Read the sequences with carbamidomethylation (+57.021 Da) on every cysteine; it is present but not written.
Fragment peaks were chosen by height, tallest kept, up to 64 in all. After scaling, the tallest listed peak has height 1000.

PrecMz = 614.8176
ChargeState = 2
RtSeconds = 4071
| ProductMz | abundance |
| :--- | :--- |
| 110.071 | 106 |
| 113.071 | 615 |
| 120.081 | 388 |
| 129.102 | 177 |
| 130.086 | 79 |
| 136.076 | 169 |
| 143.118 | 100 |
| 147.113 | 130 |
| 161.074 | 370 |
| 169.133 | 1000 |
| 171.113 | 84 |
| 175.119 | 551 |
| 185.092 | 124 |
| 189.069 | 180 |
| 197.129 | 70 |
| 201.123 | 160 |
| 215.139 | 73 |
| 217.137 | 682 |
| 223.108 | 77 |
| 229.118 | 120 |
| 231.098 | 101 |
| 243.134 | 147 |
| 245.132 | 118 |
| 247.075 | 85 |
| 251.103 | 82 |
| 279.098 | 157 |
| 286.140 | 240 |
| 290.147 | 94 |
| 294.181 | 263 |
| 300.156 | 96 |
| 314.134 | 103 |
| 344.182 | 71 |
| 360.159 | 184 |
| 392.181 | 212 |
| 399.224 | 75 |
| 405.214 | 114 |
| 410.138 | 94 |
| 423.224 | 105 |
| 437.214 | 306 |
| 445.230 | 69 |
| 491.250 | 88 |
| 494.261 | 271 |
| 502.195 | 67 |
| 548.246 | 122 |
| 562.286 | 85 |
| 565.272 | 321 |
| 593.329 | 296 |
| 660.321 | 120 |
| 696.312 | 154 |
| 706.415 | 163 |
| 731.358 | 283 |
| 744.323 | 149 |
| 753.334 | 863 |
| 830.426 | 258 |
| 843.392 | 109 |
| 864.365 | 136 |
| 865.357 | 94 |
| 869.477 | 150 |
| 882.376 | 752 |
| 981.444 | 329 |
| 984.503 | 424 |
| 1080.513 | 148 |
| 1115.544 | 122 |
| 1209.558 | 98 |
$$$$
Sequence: LMDYIVAEFK
Confidence in the match: near certain
Alternative assignments: nothing close
Elemental formula: C58H89N11O16S
Monoisotopic mass: 1227.6209 Da
Error: -0.2 ppm
Share of listed intensity explained: 32%
Taxon: Dehalobacter restrictus
Measured neutral mass: 1227.621 Da
Order taken from the database: none
Assigned peaks:
mz,ion
120.081,immonium F
129.102,y1-H2O
130.086,y1-NH3
136.076,immonium Y
147.113,y1
217.137,a2
245.132,b2
294.181,y2
300.156,internal VAE
360.159,b3
392.181,internal DYI
405.214,y3-H2O
410.138,internal MDY
423.224,y3
491.250,internal DYIV
494.261,y4
593.329,y5
706.415,y6
869.477,y7
984.503,y8
1115.544,y9
Probably co-isolated: GMTTELEVVEGMQFDR (3+, m/z 614.62): y1 175.119, b2 189.069, y2 290.147, y3 437.214, y4 565.272, y5 696.312, y6 753.334, y7 882.376, y8 981.444, y9 1080.513, y10 1209.558

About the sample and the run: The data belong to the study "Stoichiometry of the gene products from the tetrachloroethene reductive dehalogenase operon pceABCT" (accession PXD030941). The sample was prepared from Dehalobacter restrictus. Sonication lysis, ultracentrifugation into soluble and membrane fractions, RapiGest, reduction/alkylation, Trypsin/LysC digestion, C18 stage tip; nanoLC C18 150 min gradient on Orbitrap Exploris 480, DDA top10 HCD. Proteolytic enzyme: trypsin. Run on Orbitrap Exploris 480, fragmented with HCD.